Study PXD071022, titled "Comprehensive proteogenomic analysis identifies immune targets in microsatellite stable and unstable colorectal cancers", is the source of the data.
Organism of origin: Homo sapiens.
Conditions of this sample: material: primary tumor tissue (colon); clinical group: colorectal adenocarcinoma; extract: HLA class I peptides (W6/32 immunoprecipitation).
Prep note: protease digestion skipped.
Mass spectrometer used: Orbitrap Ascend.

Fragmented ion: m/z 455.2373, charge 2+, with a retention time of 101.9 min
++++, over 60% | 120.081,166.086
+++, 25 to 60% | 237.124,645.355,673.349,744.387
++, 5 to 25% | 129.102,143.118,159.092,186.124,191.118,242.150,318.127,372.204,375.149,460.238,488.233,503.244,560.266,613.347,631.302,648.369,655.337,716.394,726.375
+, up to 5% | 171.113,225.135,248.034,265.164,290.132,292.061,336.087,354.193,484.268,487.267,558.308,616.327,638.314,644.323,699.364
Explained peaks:
immonium F: 120.081
int. GI-CO: 143.118
immonium W: 159.092
y1: 166.086
int. GI: 171.113
b2: 186.124
y2: 237.124
int. GIA: 242.150
int. WM-CO: 290.132
int. WM: 318.127
b3-H2O: 354.193
b3: 372.204
int. WMG: 375.149
int. WMGI: 488.233
b4: 503.244
b5: 560.266
a6: 645.355
b6-H2O: 655.337
b6: 673.349
a7: 716.394
b7-H2O: 726.375
b7: 744.387
Peptide: GKWMGIAF
Confidence: firm
Alternatives: -
Modifications: none
Theoretical neutral mass: 908.4578 Da
Protein: Heterogeneous nuclear ribonucleoprotein U-like protein 1 (HNRNPUL1, Q9BUJ2)
Measured neutral mass: 908.460 Da
Order taken from the database: G1-K2